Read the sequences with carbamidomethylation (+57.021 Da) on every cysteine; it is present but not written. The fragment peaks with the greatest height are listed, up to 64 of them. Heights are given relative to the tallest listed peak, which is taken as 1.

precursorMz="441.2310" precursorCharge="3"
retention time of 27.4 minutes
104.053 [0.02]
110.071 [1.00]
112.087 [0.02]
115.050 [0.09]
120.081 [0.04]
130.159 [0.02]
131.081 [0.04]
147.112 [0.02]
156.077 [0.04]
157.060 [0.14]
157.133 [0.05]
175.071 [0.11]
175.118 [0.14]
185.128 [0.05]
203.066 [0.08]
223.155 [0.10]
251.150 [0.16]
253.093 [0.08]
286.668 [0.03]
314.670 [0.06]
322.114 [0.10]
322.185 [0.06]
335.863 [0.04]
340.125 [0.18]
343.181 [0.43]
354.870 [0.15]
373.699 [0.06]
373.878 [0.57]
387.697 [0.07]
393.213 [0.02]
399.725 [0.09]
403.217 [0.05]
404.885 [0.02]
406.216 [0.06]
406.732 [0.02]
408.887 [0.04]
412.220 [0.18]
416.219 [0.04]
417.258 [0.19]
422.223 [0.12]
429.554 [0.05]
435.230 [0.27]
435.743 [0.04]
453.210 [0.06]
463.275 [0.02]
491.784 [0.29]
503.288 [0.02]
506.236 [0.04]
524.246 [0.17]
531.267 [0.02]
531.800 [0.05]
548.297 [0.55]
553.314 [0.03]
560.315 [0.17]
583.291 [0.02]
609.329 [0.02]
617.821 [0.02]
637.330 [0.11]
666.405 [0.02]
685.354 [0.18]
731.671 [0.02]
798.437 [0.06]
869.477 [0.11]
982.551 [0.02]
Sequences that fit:
  SDHLALHMK[+114.0429]R, 0.99
Formula: C55H92N20O16S | Calculated monoisotopic mass: 1320.6721 Da | Error: -0.7 ppm | Backbone bonds with an ion: 9 of 9 | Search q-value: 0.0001 | Order not fixed by the main ion series: none
Labelled peaks:
104.053 [0.02] imm(M)
110.071 [1.00] imm(H)
112.087 [0.02] imm(R-NH3)
115.050 [0.09] none
120.081 [0.04] none
130.159 [0.02] none
131.081 [0.04] none
147.112 [0.02] none
156.077 [0.04] none
157.060 [0.14] none
157.133 [0.05] internal LA-CO
175.071 [0.11] a(2)
175.118 [0.14] y(1)
185.128 [0.05] internal LA
203.066 [0.08] b(2)
223.155 [0.10] internal HL-CO
251.150 [0.16] internal HL
253.093 [0.08] internal DH
286.668 [0.03] none
314.670 [0.06] none
322.114 [0.10] b(3)-H2O
322.185 [0.06] internal HLA
335.863 [0.04] none
340.125 [0.18] b(3)
343.181 [0.43] y(4)++
354.870 [0.15] none
373.699 [0.06] none
373.878 [0.57] y(8)+++
387.697 [0.07] b(7)++
393.213 [0.02] none
399.725 [0.09] y(5)++
403.217 [0.05] none
404.885 [0.02] none
406.216 [0.06] none
406.732 [0.02] none
408.887 [0.04] none
412.220 [0.18] y(9)+++
416.219 [0.04] none
417.258 [0.19] y(2)
422.223 [0.12] none
429.554 [0.05] none
435.230 [0.27] prec-H2O+++
435.743 [0.04] none
453.210 [0.06] b(4)
463.275 [0.02] none
491.784 [0.29] y(7)++
503.288 [0.02] none
506.236 [0.04] b(5)-H2O
524.246 [0.17] b(5)
531.267 [0.02] y(3)-NH3
531.800 [0.05] none
548.297 [0.55] y(3)
553.314 [0.03] none
560.315 [0.17] y(8)++
583.291 [0.02] none
609.329 [0.02] none
617.821 [0.02] y(9)++
637.330 [0.11] b(6)
666.405 [0.02] none
685.354 [0.18] y(4)
731.671 [0.02] none
798.437 [0.06] y(5)
869.477 [0.11] y(6)
982.551 [0.02] y(7)

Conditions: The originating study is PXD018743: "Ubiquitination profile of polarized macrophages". Species of origin: Mus musculus. Experimental condition: material: macrophages; treatment: vehicle (PBS); extract: K-ε-GG ubiquitin remnant peptide enrichment. Digested with trypsin. Fragmentation was carried out by HCD, with Q Exactive as the instrument.